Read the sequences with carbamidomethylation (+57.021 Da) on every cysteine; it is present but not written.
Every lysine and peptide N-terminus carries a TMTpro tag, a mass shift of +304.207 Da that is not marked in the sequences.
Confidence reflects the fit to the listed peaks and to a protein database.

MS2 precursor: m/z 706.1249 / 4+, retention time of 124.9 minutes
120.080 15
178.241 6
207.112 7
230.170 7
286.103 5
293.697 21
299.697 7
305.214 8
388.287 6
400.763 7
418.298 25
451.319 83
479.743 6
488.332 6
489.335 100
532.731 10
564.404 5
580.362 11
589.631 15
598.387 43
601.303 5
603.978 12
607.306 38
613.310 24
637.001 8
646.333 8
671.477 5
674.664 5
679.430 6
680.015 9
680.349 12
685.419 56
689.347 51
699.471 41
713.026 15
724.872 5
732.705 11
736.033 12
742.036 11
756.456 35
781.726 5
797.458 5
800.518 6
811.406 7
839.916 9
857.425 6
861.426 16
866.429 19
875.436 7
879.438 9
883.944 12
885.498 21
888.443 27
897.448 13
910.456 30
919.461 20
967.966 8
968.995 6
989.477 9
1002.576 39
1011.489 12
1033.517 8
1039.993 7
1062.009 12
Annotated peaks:
- y1, 451.32
- y2, 598.39
- y2++, 299.70
- y3, 685.42
- y4, 756.46
- y5, 885.50
- y13++, 811.41
- y15++, 910.46
- y16++, 967.97
- y17++, 1011.49
- y18++, 1062.01
- b1, 418.30
- b2, 489.34
- b4, 699.47
- b5, 800.52
- b7, 1002.58
- a4, 671.48
- imm(F), 120.08
- tag ion, 305.21
Peptide candidates:
  LAPITSDPTEATAVGAVEASFK + a calcium ion in place of two protons (+37.947 Da) (site open): 90%
Protein: Pyruvate kinase PKM (PKM, P14618)
Location: 401-422
Organism: Homo sapiens

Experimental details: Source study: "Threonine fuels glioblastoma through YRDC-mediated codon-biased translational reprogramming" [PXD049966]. The sample material stems from Homo sapiens. Cell pellets lysed in NP-40 buffer with protease and phosphatase inhibitors; 50 µg protein trypsin-digested, TMTpro labelled, fractionated, and analysed on an Orbitrap Fusion Lumos with MS2 acquisition. Sample conditions: strain: GSC456; material: glioblastoma stem cells; health: glioblastoma; fraction: 04. Digestion of the proteins employed trypsin. MS2 spectra: HCD, acquired on Orbitrap Fusion Lumos.